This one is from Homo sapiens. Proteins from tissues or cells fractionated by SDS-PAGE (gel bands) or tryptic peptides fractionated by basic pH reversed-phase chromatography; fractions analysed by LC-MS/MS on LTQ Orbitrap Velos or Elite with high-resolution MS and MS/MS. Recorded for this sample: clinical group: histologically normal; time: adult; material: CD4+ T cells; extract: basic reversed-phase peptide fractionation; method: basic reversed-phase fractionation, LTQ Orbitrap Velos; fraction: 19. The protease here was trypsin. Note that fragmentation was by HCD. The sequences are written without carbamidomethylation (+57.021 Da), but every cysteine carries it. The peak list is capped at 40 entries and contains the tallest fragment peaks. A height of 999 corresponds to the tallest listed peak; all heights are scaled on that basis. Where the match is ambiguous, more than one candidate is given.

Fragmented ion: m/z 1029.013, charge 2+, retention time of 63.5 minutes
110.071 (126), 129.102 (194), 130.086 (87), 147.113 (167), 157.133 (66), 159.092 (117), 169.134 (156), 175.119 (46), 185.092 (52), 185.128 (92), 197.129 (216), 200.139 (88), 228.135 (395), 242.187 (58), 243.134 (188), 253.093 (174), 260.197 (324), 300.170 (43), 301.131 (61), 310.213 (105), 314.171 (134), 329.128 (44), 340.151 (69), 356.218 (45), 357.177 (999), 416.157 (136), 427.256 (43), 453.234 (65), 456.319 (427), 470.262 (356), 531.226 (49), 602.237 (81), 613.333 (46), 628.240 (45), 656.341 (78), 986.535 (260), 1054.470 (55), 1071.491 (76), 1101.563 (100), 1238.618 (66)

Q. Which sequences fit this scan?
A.
  [Carbamyl]-AIELWYHDPACTTPVLK [99%]

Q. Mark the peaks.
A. b3 357.177, y4 456.319, b2 228.135, b4 470.262, y2 260.197, y9 986.535, int PV 197.129, y1-H2O 129.102, int IE 243.134, int HD 253.093, y1 147.113, int PV-CO 169.134, int YHD 416.157, immonium H 110.071, immonium W 159.092, int PVL 310.213, y10 1101.563, a2 200.139, y1-NH3 130.086, int WYHD 602.237, b5 656.341, b8 1071.491, y11 1238.618, int YH 301.131, y2-H2O 242.187, int PACTT 531.226, int IEL 356.218, int PAC 329.128, int LW 300.170

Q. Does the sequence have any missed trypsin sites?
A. No site was missed.

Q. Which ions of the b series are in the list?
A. b2, b3, b4, b5 and b8.